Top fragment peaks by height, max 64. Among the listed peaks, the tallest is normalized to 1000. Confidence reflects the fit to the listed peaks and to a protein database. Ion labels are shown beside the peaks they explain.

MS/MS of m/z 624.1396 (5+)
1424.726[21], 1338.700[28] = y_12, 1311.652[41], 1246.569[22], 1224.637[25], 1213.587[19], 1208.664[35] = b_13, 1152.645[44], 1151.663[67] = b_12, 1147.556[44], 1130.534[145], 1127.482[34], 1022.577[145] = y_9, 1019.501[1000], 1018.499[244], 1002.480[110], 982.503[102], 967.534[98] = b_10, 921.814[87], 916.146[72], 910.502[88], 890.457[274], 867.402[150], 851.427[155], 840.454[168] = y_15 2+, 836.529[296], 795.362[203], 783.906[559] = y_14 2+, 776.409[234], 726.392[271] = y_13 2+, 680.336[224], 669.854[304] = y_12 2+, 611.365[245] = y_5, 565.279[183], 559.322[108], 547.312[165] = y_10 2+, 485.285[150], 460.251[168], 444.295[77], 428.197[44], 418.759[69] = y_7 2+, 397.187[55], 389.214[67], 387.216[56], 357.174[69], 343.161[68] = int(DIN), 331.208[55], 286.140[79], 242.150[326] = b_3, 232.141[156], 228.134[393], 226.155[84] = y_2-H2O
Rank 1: AAVLGENGRVLAGQTLDINMAGEPKPNRPK (0.90)
Formula: C133H226N42O42S; Theoretical neutral mass: 3115.6561 Da; Precursor mass error: +1.8 ppm; Matched intensity: 33%; Protein's organism: Mus musculus; Residues the ladder does not order: A1-V3, L4-V10, L11-A12, Q14-T15, N19-M20, G22-E23, P24-K25, P26-K30
Probable co-eluting peptide: VQENCIDLVGR, 2+, precursor 623.31. Ions: 228.134 -> b_2; 232.141 -> y_2; 331.208 -> y_3; 444.295 -> y_4; 559.322 -> y_5; 1018.499 -> y_9

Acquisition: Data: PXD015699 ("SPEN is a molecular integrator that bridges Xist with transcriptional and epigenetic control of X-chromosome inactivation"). The material is from Mus musculus. Experimental condition: material: nuclear extract; extract: GFP-trap immunoprecipitate. Proteins were subjected to digestion with trypsin. MS2 spectra: HCD, acquired on Q Exactive HF-X.